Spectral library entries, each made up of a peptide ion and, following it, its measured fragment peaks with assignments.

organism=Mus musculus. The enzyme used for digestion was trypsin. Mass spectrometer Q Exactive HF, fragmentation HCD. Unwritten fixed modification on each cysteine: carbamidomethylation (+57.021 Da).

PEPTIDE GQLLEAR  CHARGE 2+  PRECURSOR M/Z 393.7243
175.118 100.00 <y1>
601.365 55.19 <y5>
246.155 49.36 <y2>
672.366 46.86
120.081 44.02
571.318 43.31
186.087 42.93 <b2>
488.281 42.69 <y4>
442.275 39.97
169.060 37.77 <b2-NH3>
329.191 31.74
197.128 28.98
158.092 26.85 <a2>
375.196 25.79 <y3>
201.122 24.63
187.143 21.57
288.202 21.39
129.102 19.48
152.034 18.58
129.066 18.35
312.165 17.55
142.122 17.44
191.117 15.06
136.075 13.97
215.138 13.66
374.211 13.38
156.076 13.22
255.144 13.12
229.131 12.49 <y2-NH3>
244.165 12.40
557.303 12.30
471.260 10.62
147.113 10.34
219.111 10.26
141.065 9.77
358.178 9.62
487.296 9.62
654.346 8.86
357.186 8.64 <y3-H2O>
152.106 7.90
199.180 7.73
272.171 7.49
254.150 7.28
130.086 7.08
638.277 6.95
326.170 6.71
231.096 6.66
233.164 6.65
227.174 6.48
682.353 6.48
553.306 6.45
267.112 5.87
125.107 5.68
253.092 5.46
169.133 5.37
157.108 5.31 <y1-H2O>
204.133 5.27
305.160 5.25
187.088 4.99 <b2 iso1>
425.248 4.96
299.171 4.94 <b3>
712.397 4.90 <y6-NH3>
340.160 4.80
157.133 4.78
Posterior probability: 0.99

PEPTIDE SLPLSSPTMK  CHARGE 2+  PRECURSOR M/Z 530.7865
136.075 100.00
173.128 54.35 <a2>
527.327 51.32
183.148 48.46
626.396 47.12
650.314 45.26 <y6>
292.128 29.98
129.102 25.44 <y1-H2O>
763.396 22.36 <y7>
181.096 20.19
860.452 19.58 <y8>
754.455 19.51
430.729 17.70 <y8^2+>
476.252 17.55 <y4>
255.144 17.50
456.291 16.92
211.143 15.93
272.171 15.30
459.255 14.07
159.112 13.42
933.510 12.92
175.118 11.54
737.430 10.85
147.112 8.56 <y1>
917.517 6.93
563.281 6.82 <y5>
636.344 6.79
385.254 6.71
171.112 6.71
130.086 6.27 <y1-NH3>
278.151 6.05 <y2>
201.122 6.04 <b2>
143.081 5.98
306.142 5.55
323.168 5.11
222.467 5.02
199.106 4.97
240.132 4.27
120.081 4.26
275.101 4.26
298.174 3.96 <b3>
368.727 3.89
282.143 3.89 <y5^2+>
200.138 3.80
207.111 3.65
185.091 3.64
228.133 2.42
434.200 2.40
363.163 2.39
242.148 2.38
235.107 2.34
353.181 2.32
261.121 2.19
535.296 2.03
652.314 2.00
187.107 1.96
169.133 1.89
169.096 1.87
304.965 1.72
158.092 1.72
147.043 1.68
385.206 1.67 <internal PLSS>
197.127 1.64
325.185 1.63
Posterior probability: 0.99